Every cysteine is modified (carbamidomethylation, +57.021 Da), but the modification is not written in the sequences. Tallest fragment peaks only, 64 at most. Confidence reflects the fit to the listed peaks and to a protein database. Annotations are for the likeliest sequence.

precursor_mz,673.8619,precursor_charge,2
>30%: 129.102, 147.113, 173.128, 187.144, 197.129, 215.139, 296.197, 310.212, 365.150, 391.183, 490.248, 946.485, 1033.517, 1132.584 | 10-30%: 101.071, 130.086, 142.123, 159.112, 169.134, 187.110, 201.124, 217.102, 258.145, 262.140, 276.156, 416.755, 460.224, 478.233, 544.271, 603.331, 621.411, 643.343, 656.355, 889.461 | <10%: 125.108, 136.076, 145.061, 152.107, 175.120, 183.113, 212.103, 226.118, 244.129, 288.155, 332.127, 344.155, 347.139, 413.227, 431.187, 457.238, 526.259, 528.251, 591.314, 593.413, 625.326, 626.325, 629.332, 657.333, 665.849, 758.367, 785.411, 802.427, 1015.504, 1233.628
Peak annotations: 147.113 y1 +K, 276.156 y2 +E, 391.183 y3 +D, 490.248 y4 +V, 603.331 y5 +L, 802.427 y7 +QA, 889.461 y8 +S, 946.485 y9 +G, 1033.517 y10 +S, 1132.584 y11 +V, 1233.628 y12 +T, 215.139 b2 +LT, 129.102 y1-H2O, 130.086 y1-NH3, 258.145 y2-H2O, 656.355 y6-H2O, 785.411 y7-NH3, 1015.504 y10-H2O, 197.129 b2-H2O, 296.197 b3-H2O, 187.144 a2, 145.061 internal SG, 173.128 internal TV-CO, 183.113 internal TV-H2O, 201.124 internal TV, 226.118 internal VSG-H2O, 244.129 internal VSG, 288.155 internal TVS, 344.155 internal GSQA, 101.071 imm. Q
First choice: LTVSGSQALVDEK
ID confidence: high, 99%
Other possibilities: none found
PTMs: none | Backbone bonds with an ion: 11 of 12 | Protein: Topoisomerase 1-associated factor 1 (TOF1, P53840) | Position in protein: 374-386 | Measured neutral mass: 1345.709 Da | Order not shown by the fragments: Q7-A8

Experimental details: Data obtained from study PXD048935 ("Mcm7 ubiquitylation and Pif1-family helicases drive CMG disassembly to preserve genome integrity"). The sample derives from Saccharomyces cerevisiae. The study asks which proteins partner with the F-box protein Dia2 of the SCF-Dia2 ubiquitin ligase in budding yeast, and which partners depend on the Dia2 TPR domain. Protein A-tagged Dia2 or Dia2∆TPR was immunoprecipitated from S-phase cell extracts. Controls were TAP tag alone and TAP-tagged Sld5 of the CMG helicase. Recorded for this sample: strain: W303 background; material: cell extract immunoprecipitate; time: mid S-phase; extract: IgG immunoprecipitation, gel lane cut into 40 slices. Enzyme: trypsin. Mass spectrometer: Orbitrap Exploris 480.